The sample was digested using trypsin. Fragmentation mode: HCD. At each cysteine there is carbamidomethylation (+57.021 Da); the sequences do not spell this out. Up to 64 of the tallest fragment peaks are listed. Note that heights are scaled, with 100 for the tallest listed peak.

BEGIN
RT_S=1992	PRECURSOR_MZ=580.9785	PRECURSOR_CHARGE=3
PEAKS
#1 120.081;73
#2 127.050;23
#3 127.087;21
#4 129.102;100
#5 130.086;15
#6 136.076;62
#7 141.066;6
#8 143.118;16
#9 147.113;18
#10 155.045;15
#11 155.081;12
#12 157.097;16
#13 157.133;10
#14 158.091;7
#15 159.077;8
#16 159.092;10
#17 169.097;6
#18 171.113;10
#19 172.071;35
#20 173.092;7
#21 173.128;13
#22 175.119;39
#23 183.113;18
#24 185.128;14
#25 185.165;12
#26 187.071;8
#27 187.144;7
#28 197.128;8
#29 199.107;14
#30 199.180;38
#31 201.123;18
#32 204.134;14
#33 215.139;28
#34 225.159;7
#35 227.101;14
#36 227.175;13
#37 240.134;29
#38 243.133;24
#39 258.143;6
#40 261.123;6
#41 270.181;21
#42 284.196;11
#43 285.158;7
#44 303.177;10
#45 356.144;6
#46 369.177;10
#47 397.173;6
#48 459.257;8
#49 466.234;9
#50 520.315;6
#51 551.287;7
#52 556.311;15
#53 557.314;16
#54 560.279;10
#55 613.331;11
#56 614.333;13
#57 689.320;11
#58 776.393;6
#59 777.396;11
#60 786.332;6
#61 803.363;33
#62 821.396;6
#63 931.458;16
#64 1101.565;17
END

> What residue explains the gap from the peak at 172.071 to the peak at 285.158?
gap=113.087; residue=leucine or isoleucine (L/I); residue mass=113.084

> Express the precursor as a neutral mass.
Subtract 1.00728 from the m/z and multiply the result by 3: 1739.914 Da.

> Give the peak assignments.
175.119 → y1 +R
560.279 → y4 +QQE
689.320 → y5 +E
803.363 → y6 +N
931.458 → y7 +K
466.234 → y7(2+)
1101.565 → y9 +GL
551.287 → y9(2+)
172.071 → b2 +GN
285.158 → b3 +L
158.091 → y1-NH3
786.332 → y6-NH3
155.045 → b2-NH3
397.173 → b4-NH3
284.196 → int LLG

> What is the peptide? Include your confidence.
GNLELLGLKNEQQER, confident